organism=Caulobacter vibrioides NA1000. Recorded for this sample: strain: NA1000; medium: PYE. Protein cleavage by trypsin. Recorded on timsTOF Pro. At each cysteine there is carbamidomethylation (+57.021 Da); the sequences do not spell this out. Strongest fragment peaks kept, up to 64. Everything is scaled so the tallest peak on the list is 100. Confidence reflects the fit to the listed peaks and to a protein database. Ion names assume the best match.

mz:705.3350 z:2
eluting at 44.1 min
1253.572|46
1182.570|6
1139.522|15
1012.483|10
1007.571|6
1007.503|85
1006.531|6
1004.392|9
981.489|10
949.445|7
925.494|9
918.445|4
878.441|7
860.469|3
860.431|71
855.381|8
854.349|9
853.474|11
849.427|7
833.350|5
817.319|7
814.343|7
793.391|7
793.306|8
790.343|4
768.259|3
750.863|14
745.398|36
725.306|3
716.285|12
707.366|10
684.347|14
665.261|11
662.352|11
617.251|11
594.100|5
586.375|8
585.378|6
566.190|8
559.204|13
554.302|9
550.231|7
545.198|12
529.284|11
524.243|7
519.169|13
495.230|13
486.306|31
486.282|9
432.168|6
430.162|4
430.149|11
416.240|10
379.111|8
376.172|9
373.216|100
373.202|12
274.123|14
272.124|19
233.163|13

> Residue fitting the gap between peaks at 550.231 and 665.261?
Gap 115.030: aspartate (D), residue mass 115.027.

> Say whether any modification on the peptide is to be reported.
No modification to report.

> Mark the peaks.
272.124 b3, 373.202 y6^2+, 373.216 y3, 486.306 y4, 550.231 b5, 585.378 y5, 665.261 b6, 745.398 y6, 860.431 y7, 1007.503 y8, 1253.572 y10

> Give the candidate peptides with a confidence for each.
- GVDMFDCVLPTR - confident

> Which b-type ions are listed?
b3, b5 and b6.

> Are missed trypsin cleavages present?
No missed sites.